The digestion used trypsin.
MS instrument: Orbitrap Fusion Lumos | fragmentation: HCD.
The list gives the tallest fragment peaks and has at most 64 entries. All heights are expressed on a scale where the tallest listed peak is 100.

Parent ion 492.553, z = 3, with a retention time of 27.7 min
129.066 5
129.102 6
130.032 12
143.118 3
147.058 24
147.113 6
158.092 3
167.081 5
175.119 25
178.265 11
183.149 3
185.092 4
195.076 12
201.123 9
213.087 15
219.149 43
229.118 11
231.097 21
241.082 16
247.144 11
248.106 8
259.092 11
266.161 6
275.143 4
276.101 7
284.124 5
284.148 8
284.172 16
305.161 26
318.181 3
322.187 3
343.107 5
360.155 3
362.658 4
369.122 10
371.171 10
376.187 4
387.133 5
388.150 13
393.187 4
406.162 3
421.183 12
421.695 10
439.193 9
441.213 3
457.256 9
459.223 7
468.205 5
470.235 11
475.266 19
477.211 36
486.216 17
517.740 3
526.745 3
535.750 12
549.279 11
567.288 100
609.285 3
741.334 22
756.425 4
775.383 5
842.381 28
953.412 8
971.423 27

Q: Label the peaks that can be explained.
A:
- 147.11: y1+
- 284.17: y2+
- 470.24: y4+
- 567.29: y5+
- 284.15: y5++
- 741.33: y6+
- 371.17: y6++
- 842.38: y7+
- 421.70: y7++
- 971.42: y8+
- 486.22: y8++
- 535.75: y9++
- 609.29: y10++
- 259.09: b2+
- 406.16: b3+
- 129.10: y1-H2O+
- 266.16: y2-H2O+
- 549.28: y5-H2O+
- 275.14: y5-H2O++
- 362.66: y6-NH3++
- 953.41: y8-H2O+
- 477.21: y8-H2O++
- 526.75: y9-H2O++
- 241.08: b2-H2O+
- 388.15: b3-H2O+
- 231.10: a2+
- 201.12: VE-CO internal
- 219.15: FV-CO internal
- 229.12: VE internal
- 247.14: FV internal
- 248.11: TC[+71.0371]-CO internal
- 276.10: TC[+71.0371] internal
- 284.12: PGE internal
- 376.19: EFV internal
- 421.18: PGEH internal

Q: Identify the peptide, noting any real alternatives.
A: EEFVETC[+71.0371]PGEHK (confidence 90%)

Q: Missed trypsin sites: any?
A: No site was missed.

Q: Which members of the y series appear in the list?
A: y1, y2, y4, y5, y6, y7, y8, y9 and y10.